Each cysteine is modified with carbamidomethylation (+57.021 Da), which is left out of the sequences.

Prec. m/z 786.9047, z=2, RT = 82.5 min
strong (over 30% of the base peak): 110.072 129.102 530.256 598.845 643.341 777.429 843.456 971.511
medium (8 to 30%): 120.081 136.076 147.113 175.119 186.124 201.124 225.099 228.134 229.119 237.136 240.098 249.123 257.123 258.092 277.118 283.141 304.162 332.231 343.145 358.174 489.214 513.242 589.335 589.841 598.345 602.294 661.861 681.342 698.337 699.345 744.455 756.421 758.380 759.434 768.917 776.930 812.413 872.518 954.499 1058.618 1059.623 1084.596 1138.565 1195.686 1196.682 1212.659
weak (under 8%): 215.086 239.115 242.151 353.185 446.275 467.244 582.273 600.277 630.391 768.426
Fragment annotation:
ion	m/z
y1 +R	175.119
y2 +E	304.162
y4 +PE	530.256
y5 +I	643.341
y6 +I	756.421
y7 +S	843.456
y8 +Q	971.511
y9 +L	1084.596
y10 +Q	1212.659
b4	489.214
b5 +L	602.294
y8-NH3	954.499
y11-H2O^2+	661.861
b2-H2O	215.086
b3-H2O	343.145
internal TQQ	358.174
Candidate sequences:
#1 MTQQLQSIIPEER | 0.99
Mods: none
Elemental formula: C66H113N19O23S
Calculated mass: 1571.7977 Da
Precursor error: -1.8 ppm
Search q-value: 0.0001
Protein: Peptide-N(4)-(N-acetyl-beta-glucosaminyl)asparagine amidase (NEMVEDRAFT_v1g129845, A7SSF4)
Residues: 392-404
Organism: Nematostella vectensis
Measured neutral mass: 1571.795 Da

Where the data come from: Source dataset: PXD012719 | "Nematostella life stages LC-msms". This one is from Nematostella vectensis. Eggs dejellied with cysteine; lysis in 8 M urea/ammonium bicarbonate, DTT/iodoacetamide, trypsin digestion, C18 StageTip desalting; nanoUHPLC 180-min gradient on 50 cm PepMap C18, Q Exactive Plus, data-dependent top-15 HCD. Digest: trypsin. The fragmentation method was HCD.